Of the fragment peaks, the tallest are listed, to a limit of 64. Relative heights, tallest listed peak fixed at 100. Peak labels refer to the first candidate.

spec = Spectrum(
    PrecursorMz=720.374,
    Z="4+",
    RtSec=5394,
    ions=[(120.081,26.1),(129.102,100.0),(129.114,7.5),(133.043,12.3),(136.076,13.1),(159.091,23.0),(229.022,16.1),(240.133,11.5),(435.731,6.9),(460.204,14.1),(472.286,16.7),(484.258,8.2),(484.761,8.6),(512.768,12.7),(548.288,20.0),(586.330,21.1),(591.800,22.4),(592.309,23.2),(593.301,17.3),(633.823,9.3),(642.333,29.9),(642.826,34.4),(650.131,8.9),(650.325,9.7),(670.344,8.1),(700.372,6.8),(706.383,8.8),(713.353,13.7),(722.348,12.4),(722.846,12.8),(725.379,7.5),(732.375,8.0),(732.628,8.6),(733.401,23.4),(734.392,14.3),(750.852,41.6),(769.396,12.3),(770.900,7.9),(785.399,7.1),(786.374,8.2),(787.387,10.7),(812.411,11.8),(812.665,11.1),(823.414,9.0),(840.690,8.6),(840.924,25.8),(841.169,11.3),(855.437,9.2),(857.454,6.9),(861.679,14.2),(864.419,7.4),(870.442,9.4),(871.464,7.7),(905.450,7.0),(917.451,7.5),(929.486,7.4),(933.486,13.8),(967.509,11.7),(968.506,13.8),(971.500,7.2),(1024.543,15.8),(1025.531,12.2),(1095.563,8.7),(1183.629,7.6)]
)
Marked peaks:
670.344,y6
933.486,y17 2+
917.451,y25 3+
593.301,b11 2+
706.383,b13 2+
770.900,b14 2+
642.333,b18 3+
120.081,Imm-F
Suggested sequence: KLLFGHSTEGDILELVDGHFDTKIGH, 90%
Chemical formula: C130H200N34O40
Monoisotopic mass: 2877.4661 Da
Matched intensity: 13%
Bond coverage: 7 of 25
Source protein: Enolase-phosphatase E1 (ENOPH1, Q9UHY7)
Protein positions: 161-186
Organism: Homo sapiens
Precursor neutral mass: 2877.467 Da
Order not shown by the fragments: L2-E9, G10-D11, L15-G18, H19-F20, D21-H26

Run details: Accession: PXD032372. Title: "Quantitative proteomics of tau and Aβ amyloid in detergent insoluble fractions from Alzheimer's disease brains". Sample: Homo sapiens. 1% sarkosyl extraction of frontal cortex, 100,000g pellet, trypsin or Lys-N digestion, stable isotope labelled standards, label-free LC-MS/MS on Orbitrap. Sample details: material: frontal cortex; clinical group: Alzheimer's disease. Peptides were produced with Lys-N as the protease. Precursors were fragmented using HCD; instrument: Orbitrap Eclipse.